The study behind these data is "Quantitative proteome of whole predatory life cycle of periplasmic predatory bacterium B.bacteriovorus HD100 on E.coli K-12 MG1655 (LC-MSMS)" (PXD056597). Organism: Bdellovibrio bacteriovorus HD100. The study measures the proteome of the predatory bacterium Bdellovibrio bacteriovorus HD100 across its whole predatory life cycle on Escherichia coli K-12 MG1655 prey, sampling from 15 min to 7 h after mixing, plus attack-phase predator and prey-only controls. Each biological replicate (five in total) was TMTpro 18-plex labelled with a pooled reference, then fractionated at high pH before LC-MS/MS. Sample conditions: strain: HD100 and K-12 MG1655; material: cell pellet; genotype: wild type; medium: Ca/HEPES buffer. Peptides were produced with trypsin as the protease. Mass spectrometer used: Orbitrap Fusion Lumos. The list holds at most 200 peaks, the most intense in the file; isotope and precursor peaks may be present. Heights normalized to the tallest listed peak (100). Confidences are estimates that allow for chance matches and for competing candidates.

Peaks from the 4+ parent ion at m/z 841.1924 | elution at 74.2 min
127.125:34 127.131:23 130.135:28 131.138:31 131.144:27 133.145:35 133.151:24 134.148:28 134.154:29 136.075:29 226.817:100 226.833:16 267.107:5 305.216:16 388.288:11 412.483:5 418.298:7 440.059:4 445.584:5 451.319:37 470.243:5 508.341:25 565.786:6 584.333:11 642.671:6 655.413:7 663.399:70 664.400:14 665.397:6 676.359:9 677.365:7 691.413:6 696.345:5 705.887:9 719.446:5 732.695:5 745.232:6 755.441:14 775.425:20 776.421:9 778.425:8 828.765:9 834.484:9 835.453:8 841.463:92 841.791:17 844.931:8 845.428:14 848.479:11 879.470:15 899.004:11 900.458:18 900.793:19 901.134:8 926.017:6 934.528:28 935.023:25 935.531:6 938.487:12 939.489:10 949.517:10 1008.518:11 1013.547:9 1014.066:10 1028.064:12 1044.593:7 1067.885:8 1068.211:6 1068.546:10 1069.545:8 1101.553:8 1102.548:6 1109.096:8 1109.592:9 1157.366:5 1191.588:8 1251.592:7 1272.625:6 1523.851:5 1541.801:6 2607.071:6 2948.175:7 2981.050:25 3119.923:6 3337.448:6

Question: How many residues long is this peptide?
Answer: Peptide length = 20 residues.

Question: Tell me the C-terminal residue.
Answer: K, lysine.

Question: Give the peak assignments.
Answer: 663.40 (y3), 451.32 (y1), 133.15 (reporter ion), 127.13 (reporter ion), 131.14 (reporter ion), 136.08 (Y immonium), 134.15 (reporter ion), 130.14 (reporter ion), 934.53 (b11^2+), 134.15 (reporter ion), 131.14 (reporter ion), 935.02 (b11^2+ isotope), 133.15 (reporter ion), 127.13 (reporter ion), 900.79 (b17^3+ isotope), 900.46 (b17^3+), 305.22 (tag ion), 879.47 (y5), 755.44 (b8^2+), 664.40 (y3 isotope), 848.48 (b9^2+), 1008.52 (y6), 899.00 (b10^2+), 949.52 (b6), 1109.59 (b13^2+ isotope), 834.48 (b5), 901.13 (b17^3+ 2nd isotope), 1109.10 (b13^2+), 778.43 (y4), 418.30 (b1), 926.02 (b11-17^2+), 935.53 (b11^2+ 2nd isotope), 691.41 (b7^2+), 665.40 (y3 2nd isotope)

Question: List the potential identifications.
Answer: (tmtpro)-ISTVEDK(tmtpro)QWTAWYHETDPDK(tmtpro) (0.99)

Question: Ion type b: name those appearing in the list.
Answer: b1, b5, b6, b7, b8, b9, b10, b11, b13 and b17.